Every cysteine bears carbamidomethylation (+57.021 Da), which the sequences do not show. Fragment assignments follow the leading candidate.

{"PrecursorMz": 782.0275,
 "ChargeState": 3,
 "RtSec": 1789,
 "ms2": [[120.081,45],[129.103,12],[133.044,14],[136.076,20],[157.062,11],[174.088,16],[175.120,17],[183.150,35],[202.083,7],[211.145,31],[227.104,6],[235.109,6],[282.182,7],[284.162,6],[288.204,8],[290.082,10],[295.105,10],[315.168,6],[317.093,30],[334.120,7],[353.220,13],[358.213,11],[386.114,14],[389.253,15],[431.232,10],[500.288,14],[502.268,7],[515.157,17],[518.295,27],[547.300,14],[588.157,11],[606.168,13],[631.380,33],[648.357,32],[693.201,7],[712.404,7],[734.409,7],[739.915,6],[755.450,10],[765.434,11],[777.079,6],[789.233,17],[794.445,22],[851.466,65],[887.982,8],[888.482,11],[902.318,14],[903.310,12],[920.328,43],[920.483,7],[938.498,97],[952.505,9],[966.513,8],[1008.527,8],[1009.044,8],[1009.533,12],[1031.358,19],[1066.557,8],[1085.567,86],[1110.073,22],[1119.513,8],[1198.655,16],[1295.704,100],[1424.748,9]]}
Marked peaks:
y1 +R	175.120
y2 +L	288.204
y3 +T	389.253
y4 +E	518.295
y5 +I	631.380
y6 +Y	794.445
y7 +G	851.466
y8 +S	938.498
y9 +F	1085.567
y10 +L	1198.655
y11 +P	1295.704
y11^2+	648.357
y12 +E	1424.748
b1 +(+27.99)-Q	157.062
b2 +C	317.093
b4 +CE	606.168
b5 +S	693.201
b7 +NL	920.328
y4-18	500.288
y8-18	920.483
b4-18	588.157
b6-18	789.233
b7-18	902.318
b8-18	1031.358
SN-28 internal	174.088
PL-28 internal	183.150
SN internal	202.083
PL internal	211.145
EP internal	227.104
FS internal	235.109
CE internal	290.082
SNL internal	315.168
PLF internal	358.213
PLFSG internal	502.268
imm. F	120.081
imm. C(cam)	133.044
imm. Y	136.076
Candidate: (+27.99)-QCCESNLEPLFSGYIETLR [fairly confident, 90%]
Formula: C100H154N26O35S2
Monoisotopic mass: 2343.0511 Da
Error: +4.1 ppm
Matched intensity: 77%
Bond coverage: 16 of 18
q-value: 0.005

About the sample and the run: Proteolytic enzyme: trypsin. Fragmentation: HCD; instrument: Orbitrap Fusion Lumos.